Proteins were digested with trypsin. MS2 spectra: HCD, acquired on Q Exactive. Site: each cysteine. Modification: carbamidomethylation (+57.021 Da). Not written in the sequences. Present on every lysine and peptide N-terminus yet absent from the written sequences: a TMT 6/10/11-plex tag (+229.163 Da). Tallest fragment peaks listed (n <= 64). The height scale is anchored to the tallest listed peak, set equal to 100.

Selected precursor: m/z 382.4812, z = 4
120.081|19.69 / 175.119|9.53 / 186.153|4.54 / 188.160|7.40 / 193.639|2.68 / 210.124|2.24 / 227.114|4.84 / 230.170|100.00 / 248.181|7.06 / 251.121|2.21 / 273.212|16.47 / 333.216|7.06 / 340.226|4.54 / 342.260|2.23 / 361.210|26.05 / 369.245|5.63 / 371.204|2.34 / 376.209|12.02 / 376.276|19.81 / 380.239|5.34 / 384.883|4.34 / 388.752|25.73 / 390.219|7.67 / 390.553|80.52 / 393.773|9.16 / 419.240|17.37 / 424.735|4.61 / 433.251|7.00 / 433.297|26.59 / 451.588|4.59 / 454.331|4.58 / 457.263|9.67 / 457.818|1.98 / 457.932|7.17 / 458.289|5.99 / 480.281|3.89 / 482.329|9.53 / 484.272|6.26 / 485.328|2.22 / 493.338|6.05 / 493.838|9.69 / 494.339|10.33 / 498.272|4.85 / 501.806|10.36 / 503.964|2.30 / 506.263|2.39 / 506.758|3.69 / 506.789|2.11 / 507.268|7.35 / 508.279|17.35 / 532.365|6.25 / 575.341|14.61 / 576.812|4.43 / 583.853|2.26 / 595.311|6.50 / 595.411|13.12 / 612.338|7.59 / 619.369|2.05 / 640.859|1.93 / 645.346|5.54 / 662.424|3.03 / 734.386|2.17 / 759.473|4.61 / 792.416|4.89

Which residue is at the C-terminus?
Lysine, K.

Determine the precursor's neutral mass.
1525.896 Da, calculated as (m/z − 1.00728) × 4.

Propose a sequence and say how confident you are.
MFSRPFRK (0.99)

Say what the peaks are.
120.08: Imm-F | 230.17: whole tag | 333.22: a1 | 340.23: y3^2 | 361.21: b1 | 376.21: b4^2 | 376.28: y1 | 380.24: y4-17^2 | 388.75: y4^2 | 424.74: b5^2 | 458.29: y5-17^2 | 480.28: a2 | 498.27: b6^2 | 501.81: y6-17^2 | 508.28: b2 | 575.34: y7-17^2 | 583.85: y7^2 | 595.31: b3 | 662.42: y3-17 | 734.39: b4-17 | 759.47: y4-17

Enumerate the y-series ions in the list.
y1, y3, y4 and y7.

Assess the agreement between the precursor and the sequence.
Taking 382.4812 as the calculated m/z, the error equals 0.0 ppm.

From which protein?
Large ribosomal subunit protein eL21 (RPL21, P46778), residues 14 to 21.